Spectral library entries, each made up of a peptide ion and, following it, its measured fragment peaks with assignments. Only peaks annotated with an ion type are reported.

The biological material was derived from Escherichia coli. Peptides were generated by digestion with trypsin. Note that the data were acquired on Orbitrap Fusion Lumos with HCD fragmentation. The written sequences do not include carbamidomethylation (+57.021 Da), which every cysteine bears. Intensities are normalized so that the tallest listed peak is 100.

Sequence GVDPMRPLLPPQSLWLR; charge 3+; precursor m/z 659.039
pic 996.57 / 20 "y(8)"
pic 979.54 / 53 "b(9)"
pic 951.55 / 5 "a(9)"
pic 910.01 / 11 "y(15)++"
pic 899.51 / 29 "y(7)"
pic 866.46 / 4 "b(8)"
pic 853.00 / 30 "y(14)++ isotope"
pic 852.50 / 23 "y(14)++"
pic 802.46 / 5 "y(6)"
pic 708.42 / 9 "int. PMRPLL"
pic 674.40 / 9 "y(5)"
pic 538.80 / 9 "b(10)++"
pic 498.79 / 100 "y(8)++"
pic 490.27 / 8 "b(9)++"
pic 474.28 / 3 "y(3)"
pic 450.26 / 11 "y(7)++"
pic 433.73 / 3 "b(8)++"
pic 312.16 / 4 "int. VDP"
pic 272.12 / 7 "b(3)"
pic 175.12 / 4 "y(1)"
pic 157.10 / 5 "b(2)"
Conf.: almost certain

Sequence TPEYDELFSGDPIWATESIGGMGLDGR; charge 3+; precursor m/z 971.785
pic 1721.77 / 8 "b(15)"
pic 1650.74 / 8 "b(14)"
pic 1632.73 / 2 "b(14)-H2O"
pic 1464.66 / 52 "b(13)"
pic 1449.68 / 11 "y(14)"
pic 1446.65 / 6 "b(13)-H2O"
pic 1432.68 / 2 "y(14)-H2O isotope"
pic 1431.67 / 2 "y(14)-H2O"
pic 1263.60 / 22 "y(13)"
pic 1254.52 / 42 "b(11)"
pic 1245.59 / 4 "y(13)-H2O"
pic 1236.51 / 4 "b(11)-H2O"
pic 1192.57 / 27 "y(12)"
pic 1174.55 / 3 "y(12)-H2O"
pic 1139.49 / 2 "b(10)"
pic 1091.52 / 16 "y(11)"
pic 1082.47 / 5 "b(9)"
pic 1073.51 / 3 "y(11)-H2O"
pic 1064.46 / 2 "b(9)-H2O"
pic 995.44 / 20 "b(8)"
pic 977.43 / 6 "b(8)-H2O"
pic 966.11 / 27 "prec-NH3+++"
pic 965.78 / 9 "prec-H2O+++"
pic 962.48 / 41 "y(10)"
pic 944.46 / 2 "y(10)-H2O"
pic 875.44 / 22 "y(9)"
pic 848.37 / 14 "b(7)"
pic 830.41 / 3 "y(16)++"
pic 830.36 / 2 "b(7)-H2O"
pic 820.38 / 2 "a(7)"
pic 762.36 / 100 "y(8)"
pic 747.32 / 2 "int. PEYDEL"
pic 744.35 / 2 "y(8)-H2O"
pic 735.29 / 6 "b(6)"
pic 725.35 / 6 "y(14)++"
pic 716.34 / 4 "y(14)-H2O++"
pic 705.34 / 44 "y(7)"
pic 648.32 / 9 "y(6)"
pic 632.31 / 2 "y(13)++"
pic 606.24 / 4 "b(5)"
pic 596.79 / 2 "y(12)++"
pic 587.78 / 2 "y(12)-H2O++"
pic 517.27 / 27 "y(5)"
pic 505.19 / 3 "int. PEYD"
pic 468.26 / 2 "int. PIWA"
pic 460.25 / 7 "y(4)"
pic 397.22 / 3 "int. PIW"
pic 359.17 / 3 "int. WAT"
pic 347.17 / 11 "y(3)"
pic 341.16 / 6 "int. WAT-H2O"
pic 328.15 / 2 "b(3)"
pic 318.13 / 2 "int. TES"
pic 300.12 / 4 "int. TES-H2O"
pic 258.12 / 3 "int. WA"
pic 232.14 / 18 "y(2)"
pic 231.10 / 2 "int. TE"
pic 230.13 / 2 "int. WA-CO"
pic 211.14 / 2 "int. PI"
pic 183.15 / 5 "int. PI-CO"
pic 175.12 / 2 "y(1)"
pic 159.09 / 31 "imm(W)"
Conf.: highly likely
Also possible: PTEYDELFSGDPIWATESIGGMGLDGR [less likely]